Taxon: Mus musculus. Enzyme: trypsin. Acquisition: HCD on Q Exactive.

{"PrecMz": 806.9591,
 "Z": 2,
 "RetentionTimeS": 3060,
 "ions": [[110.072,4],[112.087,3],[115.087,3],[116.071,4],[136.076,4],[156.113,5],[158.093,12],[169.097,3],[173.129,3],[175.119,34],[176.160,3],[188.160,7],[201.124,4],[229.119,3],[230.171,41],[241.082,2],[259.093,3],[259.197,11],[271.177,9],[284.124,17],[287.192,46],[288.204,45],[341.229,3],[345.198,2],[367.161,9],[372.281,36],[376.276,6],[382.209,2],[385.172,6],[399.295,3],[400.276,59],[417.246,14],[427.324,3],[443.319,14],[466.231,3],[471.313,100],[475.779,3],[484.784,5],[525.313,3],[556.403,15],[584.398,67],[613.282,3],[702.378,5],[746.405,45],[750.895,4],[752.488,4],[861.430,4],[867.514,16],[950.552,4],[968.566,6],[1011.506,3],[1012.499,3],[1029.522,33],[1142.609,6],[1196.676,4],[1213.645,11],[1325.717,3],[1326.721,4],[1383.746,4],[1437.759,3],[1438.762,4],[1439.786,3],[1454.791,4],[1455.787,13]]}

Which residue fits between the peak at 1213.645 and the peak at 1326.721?
Gap of 113.076 observed, consistent with residue mass 113.084 for leucine or isoleucine (L/I).

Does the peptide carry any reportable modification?
Yes, the peptide carries a TMT 6/10/11-plex tag on the N-terminus.

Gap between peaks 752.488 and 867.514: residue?
The peaks are 115.026 apart, matching aspartate (D) with residue mass 115.027.

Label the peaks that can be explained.
* 471.313 = b3+
* 584.398 = b4+
* 400.276 = b2+
* 287.192 = b1+
* 288.204 = y2+
* 746.405 = y6+
* 230.171 = whole tag
* 372.281 = a2+
* 175.119 = y1+
* 1029.522 = y9+
* 284.124 = PAD internal
* 867.514 = b7+
* 556.403 = a4+
* 443.319 = a3+
* 417.246 = y3+
* 158.093 = y1-NH3+
* 259.197 = a1+
* 1213.645 = y11+
* 271.177 = y2-NH3+
* 1142.609 = y10+
* 968.566 = b8+
* 385.172 = PADT internal
* 861.430 = y7+
* 752.488 = b6+
* 1326.721 = y12+
* 201.124 = TV internal
* 1196.676 = b10+
* 950.552 = b8-H2O+
* 1012.499 = y9-NH3+
* 613.282 = PADTVE internal
* 112.087 = Imm-R-NH3
* 259.093 = EE internal
* 169.097 = PA internal
* 229.119 = VE internal
* 1011.506 = y9-H2O+
* 1325.717 = b11+
* 173.129 = TV-CO internal
* 241.082 = EE-H2O internal

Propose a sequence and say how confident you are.
[TMT6plex]-GIALPADTVEELR (99%)

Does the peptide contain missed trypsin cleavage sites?
None were missed.